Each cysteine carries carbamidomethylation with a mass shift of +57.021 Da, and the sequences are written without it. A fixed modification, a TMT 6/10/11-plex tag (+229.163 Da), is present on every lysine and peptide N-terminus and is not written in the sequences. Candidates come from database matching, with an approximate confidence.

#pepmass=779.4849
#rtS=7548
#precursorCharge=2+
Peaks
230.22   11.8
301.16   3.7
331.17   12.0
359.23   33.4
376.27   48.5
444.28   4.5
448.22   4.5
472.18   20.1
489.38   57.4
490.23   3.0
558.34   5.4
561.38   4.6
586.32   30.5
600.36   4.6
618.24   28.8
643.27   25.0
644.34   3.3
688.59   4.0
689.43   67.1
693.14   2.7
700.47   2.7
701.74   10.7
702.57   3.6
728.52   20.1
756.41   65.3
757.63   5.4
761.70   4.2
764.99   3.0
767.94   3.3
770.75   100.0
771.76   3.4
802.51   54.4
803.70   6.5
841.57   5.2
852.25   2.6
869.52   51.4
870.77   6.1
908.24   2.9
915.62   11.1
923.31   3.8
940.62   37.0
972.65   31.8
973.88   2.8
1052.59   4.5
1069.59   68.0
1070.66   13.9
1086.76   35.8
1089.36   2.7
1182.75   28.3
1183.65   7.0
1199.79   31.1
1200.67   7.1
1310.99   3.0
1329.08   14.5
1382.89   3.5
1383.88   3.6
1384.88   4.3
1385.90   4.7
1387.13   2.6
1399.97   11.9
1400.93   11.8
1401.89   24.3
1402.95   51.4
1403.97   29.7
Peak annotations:
376.27  y1
489.38  y2
618.24  y3
689.43  y4
802.51  y5
915.62  y6
972.65  y7
1086.76  y8
1199.79  y9
359.23  b1
472.18  b2
586.32  b3
643.27  b4
756.41  b5
869.52  b6
940.62  b7
1069.59  b8
1052.59  b8-17
331.17  a1
444.28  a2
558.34  a3
728.52  a5
841.57  a6
1182.75  b9 or y9-17
770.75  precursor-18^2
490.23  y2 iso1
644.34  b4 iso1
803.70  y5 iso1
1070.66  b8 iso1
1200.67  y9 iso1
Best hit: ELNGLLAEIK (0.99)
Chemical formula: C65[13C]8H126N14[15N]2O20 | Calculated mass: 1556.9543 Da | Error: +0.6 ppm | Cleavages seen: 9 of 9 | Organism: Paratrimastix pyriformis | Precursor neutral mass: 1556.955 Da | Order taken from the database: none

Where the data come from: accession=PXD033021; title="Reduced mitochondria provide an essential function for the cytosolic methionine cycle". organism=Paratrimastix pyriformis. Differential centrifugation fractions (9 pellets plus cytosol); SP3 trypsin digestion; TMT10plex labelling; pooled and high-pH reversed-phase fractionated into 8 fractions; nanoLC on 50 cm EASY-Spray column, Orbitrap Fusion SPS-MS3. Experimental condition: material: cells; tmt channels: differential centrifugation subcellular fractions (LOPIT). Digestion enzyme: trypsin. MS2 spectra: CID, acquired on Orbitrap Fusion. Expect fragment mass errors of up to 0.5 m/z.